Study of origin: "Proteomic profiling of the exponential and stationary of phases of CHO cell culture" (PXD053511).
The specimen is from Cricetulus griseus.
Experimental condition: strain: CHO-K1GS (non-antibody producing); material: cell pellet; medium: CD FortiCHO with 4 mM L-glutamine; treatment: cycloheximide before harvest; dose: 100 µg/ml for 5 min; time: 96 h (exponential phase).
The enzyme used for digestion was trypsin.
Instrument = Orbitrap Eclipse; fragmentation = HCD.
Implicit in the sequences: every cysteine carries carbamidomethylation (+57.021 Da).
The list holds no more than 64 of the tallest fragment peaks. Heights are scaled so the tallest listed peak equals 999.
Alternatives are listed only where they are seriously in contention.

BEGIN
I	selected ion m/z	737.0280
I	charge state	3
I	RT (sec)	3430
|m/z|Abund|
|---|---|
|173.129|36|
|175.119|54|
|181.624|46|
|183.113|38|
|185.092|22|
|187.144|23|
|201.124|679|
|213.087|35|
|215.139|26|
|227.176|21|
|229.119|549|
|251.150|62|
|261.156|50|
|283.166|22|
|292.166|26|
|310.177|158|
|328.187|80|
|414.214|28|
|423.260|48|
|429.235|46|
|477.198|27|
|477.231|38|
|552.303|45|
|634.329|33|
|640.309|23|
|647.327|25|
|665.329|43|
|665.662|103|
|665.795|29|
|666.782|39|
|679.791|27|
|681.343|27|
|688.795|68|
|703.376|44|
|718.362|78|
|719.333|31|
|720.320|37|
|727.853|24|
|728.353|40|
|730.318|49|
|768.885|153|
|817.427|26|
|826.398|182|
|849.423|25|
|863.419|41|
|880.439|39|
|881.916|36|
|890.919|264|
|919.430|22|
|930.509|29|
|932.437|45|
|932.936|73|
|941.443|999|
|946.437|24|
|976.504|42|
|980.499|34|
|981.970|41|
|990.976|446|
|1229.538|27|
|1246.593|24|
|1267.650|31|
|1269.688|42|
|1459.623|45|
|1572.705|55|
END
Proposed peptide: DLVTEDTGVRNEAQEEIYK 99%
Formula: C93H149N25O37 | Theoretical neutral mass: 2208.0546 Da | Precursor mass error: +3.4 ppm | Share of listed intensity explained: 73% | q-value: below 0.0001 | From protein: Nucleolar GTP-binding protein 2 (Gnl2, G3HE17) | Protein's organism: Cricetulus griseus | Precursor neutral mass: 2208.062 Da | Residues whose order the peaks leave open: D1-L2, G8-V9, R10-E12, A13-Q14, Y18-K19
Peaks accounted for: [(201.124, "a(2)"), (229.119, "b(2)"), (292.166, "y(2)-18"), (310.177, "y(2)"), (328.187, "b(3)"), (423.260, "y(3)"), (429.235, "b(4)"), (552.303, "y(4)"), (640.309, "y(10)^2+"), (681.343, "y(5)"), (718.362, "y(12)^2+"), (768.885, "y(13)^2+"), (826.398, "y(14)^2+"), (863.419, "y(7)-17"), (880.439, "y(7)"), (881.916, "y(15)-18^2+"), (890.919, "y(15)^2+"), (932.437, "y(16)-18^2+"), (932.936, "y(16)-17^2+"), (941.443, "y(16)^2+"), (981.970, "y(17)-18^2+"), (990.976, "y(17)^2+")]
Likely also present: IHYVGQNEPELLVAHAYTR [z=3] - y(1) 175.119, b(2) 251.150, b(3) 414.214, y(5) 647.327, y(7) 817.427, y(8) 930.509, y(11) 1269.688